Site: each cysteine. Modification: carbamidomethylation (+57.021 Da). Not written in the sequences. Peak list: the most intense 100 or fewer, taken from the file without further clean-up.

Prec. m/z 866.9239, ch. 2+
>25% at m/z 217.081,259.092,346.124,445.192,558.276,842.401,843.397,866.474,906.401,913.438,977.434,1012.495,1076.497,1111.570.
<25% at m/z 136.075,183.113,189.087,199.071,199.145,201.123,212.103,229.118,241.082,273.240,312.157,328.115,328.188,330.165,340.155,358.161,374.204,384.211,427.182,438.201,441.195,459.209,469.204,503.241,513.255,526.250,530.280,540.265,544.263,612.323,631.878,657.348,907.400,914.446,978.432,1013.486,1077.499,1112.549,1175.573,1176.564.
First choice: LSEEVVVAPNQESGM(ox)K
Match probability: 99%
Competing matches: n/a
Calculated monoisotopic mass: 1731.8349 Da; Matched intensity: 69%; Bond coverage: 8 of 15; From protein: Zinc finger CCCH domain-containing protein 14 (ZC3H14, Q6PJT7); Residues: 474-489; Observed mass: 1731.833 Da; Residues the ladder does not order: L1-S2, P9-E12, S13-K16
Fragment assignments: 183.113: b2-H2O, 201.123: b2, 312.157: b3-H2O, 328.115: internal-SEE-H2O, 328.188: internal-EVV, 330.165: b3, 346.124: internal-SEE, 358.161: internal-EEV, 374.204: y4-CH4SO, 438.201: y4, 441.195: b4-H2O, 445.192: y8-NH3++, 459.209: b4, 469.204: internal-PNQE, 530.280: a5, 540.265: b5-H2O, 558.276: b5, 657.348: b6, 842.401: y8-CH4SO, 843.397: y8-CH4SO M+1, 906.401: y8, 907.400: y8 M+1, 913.438: y9-CH4SO, 914.446: y9-CH4SO M+1, 977.434: y9, 978.432: y9 M+1, 1076.497: y10, 1077.499: y10 M+1, 1111.570: y11-CH4SO, 1175.573: y11

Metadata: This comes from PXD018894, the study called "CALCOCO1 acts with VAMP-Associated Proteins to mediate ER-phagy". Derived from Homo sapiens. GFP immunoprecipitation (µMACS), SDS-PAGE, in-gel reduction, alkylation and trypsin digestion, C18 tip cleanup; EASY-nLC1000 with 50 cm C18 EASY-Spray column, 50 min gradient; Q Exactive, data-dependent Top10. Recorded for this sample: strain: Flp-In T-REx HEK293; material: cell lysate; genotype: stable expression of EGFP-CALCOCO1; treatment: bait: EGFP-CALCOCO1; extract: GFP immunoprecipitate. The peptides result from digestion with trypsin. MS2 spectra: HCD, acquired on Q Exactive.